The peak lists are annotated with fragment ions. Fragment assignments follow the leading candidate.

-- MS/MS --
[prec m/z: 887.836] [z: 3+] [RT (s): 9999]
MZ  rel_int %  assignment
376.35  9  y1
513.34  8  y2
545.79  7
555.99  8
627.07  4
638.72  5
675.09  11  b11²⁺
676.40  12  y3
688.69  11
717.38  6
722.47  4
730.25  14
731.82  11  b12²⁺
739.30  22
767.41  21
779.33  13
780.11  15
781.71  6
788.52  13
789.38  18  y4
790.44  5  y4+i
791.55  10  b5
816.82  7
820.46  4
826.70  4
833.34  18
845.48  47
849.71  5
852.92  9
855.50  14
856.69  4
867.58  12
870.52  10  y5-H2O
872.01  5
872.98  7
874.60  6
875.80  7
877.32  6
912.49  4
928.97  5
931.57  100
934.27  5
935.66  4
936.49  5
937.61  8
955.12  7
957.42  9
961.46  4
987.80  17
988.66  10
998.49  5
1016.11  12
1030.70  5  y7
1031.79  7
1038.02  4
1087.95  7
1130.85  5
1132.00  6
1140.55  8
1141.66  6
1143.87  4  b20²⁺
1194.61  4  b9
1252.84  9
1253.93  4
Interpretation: [TMT6plex]-SITFLC[Carbamidomethyl]GDAGPLAVAAVLYHK[TMT6plex]
Estimated confidence: 0.90
Chemical formula: C117[13C]8H199N27[15N]2O32S; Monoisotopic mass: 2660.4766 Da; Bonds covered: 9 of 20; Source protein: Glutathione S-transferase LANCL1 (LANCL1, O43813); Location: 103-123; Organism: Homo sapiens

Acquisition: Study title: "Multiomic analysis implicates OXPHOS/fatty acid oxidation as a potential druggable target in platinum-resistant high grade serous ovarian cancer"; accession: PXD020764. The biological material was derived from Homo sapiens. Experimental condition: material: cells; health: high grade serous ovarian cancer; extract: acetyl-lysine peptide enrichment (acetylome); multiplexed conditions: cell line pairs (platinum-sensitive and resistant), carboplatin 8 h, 24 h or vehicle, plus bridge channel. The digest was prepared with trypsin. Setup: Orbitrap Fusion, CID. Fragment masses are of low resolution, good to about 0.5 m/z.